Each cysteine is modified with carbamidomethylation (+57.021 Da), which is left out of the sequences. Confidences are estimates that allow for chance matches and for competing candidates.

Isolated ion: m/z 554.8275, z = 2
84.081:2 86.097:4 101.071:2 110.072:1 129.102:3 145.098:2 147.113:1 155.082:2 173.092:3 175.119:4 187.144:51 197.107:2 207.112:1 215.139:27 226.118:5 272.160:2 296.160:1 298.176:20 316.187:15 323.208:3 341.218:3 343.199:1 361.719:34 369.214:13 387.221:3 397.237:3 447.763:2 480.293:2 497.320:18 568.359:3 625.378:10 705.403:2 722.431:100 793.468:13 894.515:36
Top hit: TITAPGAPPKR, firm, 99%
Modifications: none
Chemical formula: C49H85N15O14
Intensity explained: 96%
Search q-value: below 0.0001
Protein match: Bifunctional cytochrome P450/NADPH--P450 reductase (SMACR_07143, A0A8S8ZDS1)
Protein positions: 697-707
Species: Sordaria macrospora
Precursor neutral mass: 1107.640 Da
Stretches of unproven order: T1-I2, P8-K10
Fragment assignments: y1+ = 175.119; y4+ = 497.320; y5+ = 568.359; y6+ = 625.378; y7+ = 722.431; y7++ = 361.719; y8+ = 793.468; y8++ = 397.237; y9+ = 894.515; y9++ = 447.763; b2+ = 215.139; b3+ = 316.187; b4+ = 387.221; y4-NH3+ = 480.293; y7-NH3+ = 705.403; b3-H2O+ = 298.176; b4-H2O+ = 369.214; a2+ = 187.144; int(TA-CO) = 145.098; int(PG) = 155.082; int(TA) = 173.092; int(APG) = 226.118; int(PPK) = 323.208; Imm-K-NH3 = 84.081; Imm-L/I = 86.097

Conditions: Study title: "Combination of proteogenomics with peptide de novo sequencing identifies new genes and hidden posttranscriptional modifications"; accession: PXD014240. The biological material was derived from Sordaria macrospora. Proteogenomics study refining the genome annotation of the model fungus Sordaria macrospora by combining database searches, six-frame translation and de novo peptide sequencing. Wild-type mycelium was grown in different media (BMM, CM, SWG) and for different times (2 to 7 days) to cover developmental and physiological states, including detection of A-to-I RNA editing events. Sample conditions: strain: R19027 (wild type); genotype: wild type; genome: PRJNA391581; material: mycelium; time: 7 days; medium: BMM liquid medium; method: trypsin digestion, pH 8. Enzyme: trypsin.